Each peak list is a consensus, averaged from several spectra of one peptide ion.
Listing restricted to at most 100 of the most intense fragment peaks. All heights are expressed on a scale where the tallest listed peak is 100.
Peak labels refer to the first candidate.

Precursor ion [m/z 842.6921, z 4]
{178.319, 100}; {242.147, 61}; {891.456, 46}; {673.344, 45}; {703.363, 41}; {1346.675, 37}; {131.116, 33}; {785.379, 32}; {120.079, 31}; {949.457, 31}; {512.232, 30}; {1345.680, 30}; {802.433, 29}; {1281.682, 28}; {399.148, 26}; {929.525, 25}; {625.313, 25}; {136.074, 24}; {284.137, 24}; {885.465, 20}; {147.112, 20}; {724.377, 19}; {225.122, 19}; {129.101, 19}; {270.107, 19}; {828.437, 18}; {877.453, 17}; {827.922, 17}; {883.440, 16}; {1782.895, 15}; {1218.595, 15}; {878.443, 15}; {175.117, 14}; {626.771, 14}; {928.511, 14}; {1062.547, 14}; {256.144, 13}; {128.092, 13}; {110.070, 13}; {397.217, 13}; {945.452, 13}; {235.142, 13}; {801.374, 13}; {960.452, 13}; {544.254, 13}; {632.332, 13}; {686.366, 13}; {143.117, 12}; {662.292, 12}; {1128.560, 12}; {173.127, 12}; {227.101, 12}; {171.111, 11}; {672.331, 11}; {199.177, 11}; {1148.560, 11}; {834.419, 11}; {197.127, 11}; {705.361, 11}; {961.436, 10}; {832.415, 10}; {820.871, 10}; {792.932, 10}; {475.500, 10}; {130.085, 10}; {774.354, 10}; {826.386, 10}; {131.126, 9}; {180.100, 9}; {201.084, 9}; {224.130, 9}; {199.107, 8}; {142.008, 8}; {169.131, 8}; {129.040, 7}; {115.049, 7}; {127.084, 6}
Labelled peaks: b2 242.147; y12++ 673.344; y7 703.363; y12 M+1 1346.675; y9 949.457; int. PGDEI 512.232; y12 1345.680; y8 802.433; y12-CH4SO 1281.682; int. PGDE 399.148; int. PGDEII 625.313; y9-CH4SO 885.465; y1 147.112; b2-NH3 225.122; y1-H2O 129.101; int. PGD 270.107; y15-NH3++ M+1 828.437; y15-NH3++ 827.922; y10 1062.547; immonium H 110.070; int. PWL 397.217; int. PWLM[+15.9949] 544.254; y6 632.332; y1-NH3 130.085; y4-NH3++ 180.100
Peptide matches:
1. LQPGDEIIVSVAEHHANLVPWLM[+15.9949]VAQQTGAK (prob. 90%)
PTMs: oxidation on M23
Formula: C150H239N41O45S
Theoretical neutral mass: 3366.7394 Da
Explained intensity: 42%
Bonds covered: 8 of 30
Order not shown by the fragments: L1-Q2, P3-V19, P20-W21, Q26-A30

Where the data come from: Sample from Escherichia coli. Note that fragmentation was by HCD.